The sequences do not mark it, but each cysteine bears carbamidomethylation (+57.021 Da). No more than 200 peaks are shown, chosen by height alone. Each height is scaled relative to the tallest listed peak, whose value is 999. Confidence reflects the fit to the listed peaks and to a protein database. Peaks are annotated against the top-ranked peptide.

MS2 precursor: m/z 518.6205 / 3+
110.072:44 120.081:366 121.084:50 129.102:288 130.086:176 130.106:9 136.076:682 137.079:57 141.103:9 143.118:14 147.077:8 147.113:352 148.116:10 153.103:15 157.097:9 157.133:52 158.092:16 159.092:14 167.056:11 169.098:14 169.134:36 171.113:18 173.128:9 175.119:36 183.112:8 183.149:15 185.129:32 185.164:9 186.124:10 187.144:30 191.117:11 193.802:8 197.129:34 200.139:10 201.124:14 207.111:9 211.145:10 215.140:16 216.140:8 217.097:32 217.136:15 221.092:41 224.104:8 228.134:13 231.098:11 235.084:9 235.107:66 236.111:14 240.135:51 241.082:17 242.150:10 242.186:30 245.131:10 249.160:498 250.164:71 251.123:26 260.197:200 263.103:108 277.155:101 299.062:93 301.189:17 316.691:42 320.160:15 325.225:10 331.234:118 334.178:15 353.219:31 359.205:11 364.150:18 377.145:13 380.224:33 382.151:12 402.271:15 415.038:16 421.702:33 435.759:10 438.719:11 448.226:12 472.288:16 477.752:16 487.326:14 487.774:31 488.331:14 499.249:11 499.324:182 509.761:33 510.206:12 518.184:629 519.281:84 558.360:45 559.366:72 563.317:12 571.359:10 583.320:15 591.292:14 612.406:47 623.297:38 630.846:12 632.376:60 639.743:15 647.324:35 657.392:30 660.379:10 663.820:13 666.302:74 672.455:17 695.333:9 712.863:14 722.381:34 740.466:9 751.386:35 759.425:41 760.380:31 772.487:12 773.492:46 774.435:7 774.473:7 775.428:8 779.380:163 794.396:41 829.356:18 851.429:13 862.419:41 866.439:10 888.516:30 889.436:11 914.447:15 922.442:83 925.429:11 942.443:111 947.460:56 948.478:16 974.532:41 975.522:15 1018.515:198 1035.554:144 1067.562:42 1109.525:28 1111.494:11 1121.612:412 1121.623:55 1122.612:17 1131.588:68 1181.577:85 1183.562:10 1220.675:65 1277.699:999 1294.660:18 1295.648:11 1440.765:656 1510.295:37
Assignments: Imm-H = 110.072, Imm-F = 120.081, Imm-F isotope = 121.084, y(1)-H2O = 129.102, y(1)-NH3 = 130.086, y(1)-H2O isotope = 130.106, Imm-Y = 136.076, Imm-Y isotope = 137.079, internal PA-CO = 141.103, y(1) = 147.113, y(1) isotope = 148.116, internal GV = 157.097, internal AL-CO = 157.133, internal PA = 169.098, internal LP-CO = 183.149, internal AL = 185.129, internal LP = 211.145, internal YG = 221.092, internal D[Dehydrated]H = 235.084, internal PAA = 240.135, internal QL = 242.150, y(2)-H2O = 242.186, a(2) = 249.160, a(2) isotope = 250.164, y(2) = 260.197, b(2) = 277.155, internal YGV = 320.160, y(3) = 331.234, b(3) = 334.178, internal LPAA = 353.219, internal FD[Dehydrated]H = 382.151, y(4) = 402.271, y(9)++ = 487.774, y(5) = 499.324, internal FD[Dehydrated]HQ = 510.206, y(6) = 612.406, y(12)-NH3++ = 630.846, y(7) = 740.466, a(8) = 914.447, b(8)-NH3 = 925.429, b(8) = 942.443, y(9) = 974.532, y(10) = 1121.612, y(10) isotope = 1122.612, y(11) = 1220.675, y(12) = 1277.699, b(12) = 1294.660, y(13) = 1440.765
Interpretation: IYGVFD[Dehydrated]HQLPAALK - strong, 85%
Modified residues: dehydration on D6; Theoretical neutral mass: 1552.8402 Da; Precursor error: -0.3 ppm; Explained intensity: 62%; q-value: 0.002; Protein match: Phragmoplastin DRP1C (DRP1C, Q8LF21); Measured neutral mass: 1552.840 Da

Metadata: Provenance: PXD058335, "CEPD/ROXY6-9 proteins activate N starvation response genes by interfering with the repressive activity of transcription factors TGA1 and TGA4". Species: Arabidopsis thaliana. The sample: strain: Col-0; material: root; treatment: biotin 150 µM, 1 h; extract: streptavidin pull-down of biotinylated proteins. The peptides result from digestion with trypsin. Measured on Q Exactive HF. Where isotope peaks gave a fragment's charge, it was converted to its singly charged m/z.